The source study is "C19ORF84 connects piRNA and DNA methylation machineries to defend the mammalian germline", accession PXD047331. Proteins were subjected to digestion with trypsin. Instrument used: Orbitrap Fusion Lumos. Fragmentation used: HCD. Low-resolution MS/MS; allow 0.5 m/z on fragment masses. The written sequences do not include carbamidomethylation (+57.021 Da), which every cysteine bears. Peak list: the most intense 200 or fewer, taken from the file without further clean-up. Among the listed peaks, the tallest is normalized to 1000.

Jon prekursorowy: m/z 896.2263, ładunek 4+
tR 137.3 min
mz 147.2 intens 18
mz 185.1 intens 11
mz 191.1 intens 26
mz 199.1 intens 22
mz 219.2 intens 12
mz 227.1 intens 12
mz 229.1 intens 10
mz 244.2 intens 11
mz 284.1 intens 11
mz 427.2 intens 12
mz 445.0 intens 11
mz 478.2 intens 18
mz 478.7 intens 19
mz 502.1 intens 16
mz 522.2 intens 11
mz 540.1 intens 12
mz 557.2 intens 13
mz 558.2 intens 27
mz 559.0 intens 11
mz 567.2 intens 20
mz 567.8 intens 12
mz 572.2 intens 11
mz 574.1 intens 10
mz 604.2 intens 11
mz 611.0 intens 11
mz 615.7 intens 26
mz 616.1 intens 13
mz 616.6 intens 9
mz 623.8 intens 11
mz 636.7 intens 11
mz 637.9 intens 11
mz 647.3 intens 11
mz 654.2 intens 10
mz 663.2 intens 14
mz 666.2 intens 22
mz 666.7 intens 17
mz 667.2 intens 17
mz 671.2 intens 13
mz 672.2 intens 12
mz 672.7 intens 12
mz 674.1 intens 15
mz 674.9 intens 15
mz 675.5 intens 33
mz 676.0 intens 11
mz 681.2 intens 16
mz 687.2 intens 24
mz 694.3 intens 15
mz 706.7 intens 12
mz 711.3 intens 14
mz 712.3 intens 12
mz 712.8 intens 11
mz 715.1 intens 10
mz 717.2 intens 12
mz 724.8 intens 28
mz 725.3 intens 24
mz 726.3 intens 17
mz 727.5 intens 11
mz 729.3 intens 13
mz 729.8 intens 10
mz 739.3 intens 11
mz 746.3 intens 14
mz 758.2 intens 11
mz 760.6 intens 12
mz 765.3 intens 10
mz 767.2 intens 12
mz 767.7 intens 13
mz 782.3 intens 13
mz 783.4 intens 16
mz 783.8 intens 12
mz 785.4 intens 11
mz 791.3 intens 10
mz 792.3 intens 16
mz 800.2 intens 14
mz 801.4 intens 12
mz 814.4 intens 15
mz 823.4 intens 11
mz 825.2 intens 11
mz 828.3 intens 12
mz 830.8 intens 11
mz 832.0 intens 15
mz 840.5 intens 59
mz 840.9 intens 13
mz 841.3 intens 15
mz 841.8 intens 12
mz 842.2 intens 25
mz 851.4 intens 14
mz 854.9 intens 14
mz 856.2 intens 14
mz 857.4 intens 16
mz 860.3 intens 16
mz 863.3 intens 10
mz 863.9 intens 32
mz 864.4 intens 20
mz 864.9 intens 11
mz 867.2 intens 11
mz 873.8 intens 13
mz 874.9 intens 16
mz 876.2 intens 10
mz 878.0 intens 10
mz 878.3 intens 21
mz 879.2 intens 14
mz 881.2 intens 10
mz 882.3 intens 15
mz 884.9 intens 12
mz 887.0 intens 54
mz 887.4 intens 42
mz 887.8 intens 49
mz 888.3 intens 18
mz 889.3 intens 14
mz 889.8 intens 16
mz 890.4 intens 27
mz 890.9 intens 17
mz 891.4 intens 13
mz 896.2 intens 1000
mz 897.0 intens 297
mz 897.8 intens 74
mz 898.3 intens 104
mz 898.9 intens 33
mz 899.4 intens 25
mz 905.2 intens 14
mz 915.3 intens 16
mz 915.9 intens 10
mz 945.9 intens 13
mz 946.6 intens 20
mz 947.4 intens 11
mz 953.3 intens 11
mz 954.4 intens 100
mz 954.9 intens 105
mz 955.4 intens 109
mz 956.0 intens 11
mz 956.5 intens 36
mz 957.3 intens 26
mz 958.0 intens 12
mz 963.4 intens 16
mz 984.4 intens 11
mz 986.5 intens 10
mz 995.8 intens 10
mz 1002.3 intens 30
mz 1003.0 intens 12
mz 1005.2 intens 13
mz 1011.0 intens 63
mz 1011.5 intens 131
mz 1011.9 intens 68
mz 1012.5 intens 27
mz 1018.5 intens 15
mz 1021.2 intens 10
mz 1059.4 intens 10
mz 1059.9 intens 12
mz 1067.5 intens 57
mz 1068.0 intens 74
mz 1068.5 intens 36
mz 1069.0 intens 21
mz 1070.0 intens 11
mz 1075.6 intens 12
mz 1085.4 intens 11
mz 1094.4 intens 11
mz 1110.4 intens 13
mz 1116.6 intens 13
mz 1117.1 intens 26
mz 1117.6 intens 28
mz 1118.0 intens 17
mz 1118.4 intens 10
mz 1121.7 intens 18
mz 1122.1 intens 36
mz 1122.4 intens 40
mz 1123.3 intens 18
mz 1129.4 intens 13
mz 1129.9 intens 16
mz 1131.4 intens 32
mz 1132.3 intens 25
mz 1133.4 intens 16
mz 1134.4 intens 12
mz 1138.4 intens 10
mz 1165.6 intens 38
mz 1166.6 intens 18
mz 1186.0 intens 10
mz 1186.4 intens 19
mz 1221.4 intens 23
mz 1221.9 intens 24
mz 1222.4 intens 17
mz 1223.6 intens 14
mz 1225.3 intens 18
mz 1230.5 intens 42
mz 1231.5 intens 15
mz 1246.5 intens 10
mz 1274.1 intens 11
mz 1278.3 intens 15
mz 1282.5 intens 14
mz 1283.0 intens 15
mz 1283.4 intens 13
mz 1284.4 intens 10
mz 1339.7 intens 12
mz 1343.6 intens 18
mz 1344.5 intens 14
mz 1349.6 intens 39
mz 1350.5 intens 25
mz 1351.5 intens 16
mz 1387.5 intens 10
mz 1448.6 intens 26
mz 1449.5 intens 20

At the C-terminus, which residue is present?
Residue: lysine (K).

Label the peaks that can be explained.
1011.5: y19++
955.4: y9
954.9: y18++
898.3: y17++
1068.0: y20++
1349.6: b13
1165.6: y11
558.2: b6
1448.6: b14
1350.5: b13 M+1
1449.5: b14 M+1
1166.6: y11 M+1
1225.3: y23++
792.3: b8
1018.5: b10
905.2: b9
711.3: y7
219.2: b2
559.0: b6 M+1
284.1: y2
654.2: y6

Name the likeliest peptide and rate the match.
AFPGGQSM(ox)ILDSEVLLIDNNTGKPLPFGTLGVHK (99%)

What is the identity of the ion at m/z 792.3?
The peak at m/z 792.3 is assigned to b8, which represents the first 8 residues (AFPGGQSM), charge 1+.